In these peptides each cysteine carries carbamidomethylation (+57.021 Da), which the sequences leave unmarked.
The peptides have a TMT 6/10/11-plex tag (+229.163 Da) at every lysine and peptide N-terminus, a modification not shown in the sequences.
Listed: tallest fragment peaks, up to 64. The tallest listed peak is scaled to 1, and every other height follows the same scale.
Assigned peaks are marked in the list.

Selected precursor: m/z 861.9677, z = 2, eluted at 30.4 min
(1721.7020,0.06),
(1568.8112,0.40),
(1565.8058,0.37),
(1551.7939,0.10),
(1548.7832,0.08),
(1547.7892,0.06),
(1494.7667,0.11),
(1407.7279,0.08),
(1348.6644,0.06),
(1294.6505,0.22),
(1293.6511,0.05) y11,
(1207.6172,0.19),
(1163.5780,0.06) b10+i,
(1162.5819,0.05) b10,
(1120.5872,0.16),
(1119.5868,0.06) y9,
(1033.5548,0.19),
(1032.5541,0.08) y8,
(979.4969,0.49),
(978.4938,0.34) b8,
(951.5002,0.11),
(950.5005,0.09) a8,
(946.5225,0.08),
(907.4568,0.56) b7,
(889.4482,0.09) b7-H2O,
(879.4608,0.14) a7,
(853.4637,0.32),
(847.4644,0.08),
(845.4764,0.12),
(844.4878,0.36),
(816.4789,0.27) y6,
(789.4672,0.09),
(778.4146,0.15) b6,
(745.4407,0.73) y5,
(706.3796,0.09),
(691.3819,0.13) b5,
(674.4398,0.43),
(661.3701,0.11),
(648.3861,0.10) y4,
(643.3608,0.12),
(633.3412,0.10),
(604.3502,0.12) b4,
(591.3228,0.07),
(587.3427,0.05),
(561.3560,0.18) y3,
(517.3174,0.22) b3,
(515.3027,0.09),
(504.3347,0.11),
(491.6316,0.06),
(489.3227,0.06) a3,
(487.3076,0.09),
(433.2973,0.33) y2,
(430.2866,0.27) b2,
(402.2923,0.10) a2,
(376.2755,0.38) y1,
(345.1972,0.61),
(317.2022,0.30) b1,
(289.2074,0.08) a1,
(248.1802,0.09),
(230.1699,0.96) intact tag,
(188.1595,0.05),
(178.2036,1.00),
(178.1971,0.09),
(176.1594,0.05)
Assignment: SLSSSSEAPSQGK, probability 99%
Modifications: only the fixed ones | Calculated monoisotopic mass: 1721.9201 Da | Error: +0.4 ppm | Explained intensity: 46% | Bond coverage: 12 of 12 | Observed mass: 1721.921 Da | Cleavage: one end was not made by the enzyme

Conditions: organism=Mus musculus. Digestion enzyme: trypsin. Acquisition: HCD on Orbitrap Fusion Lumos.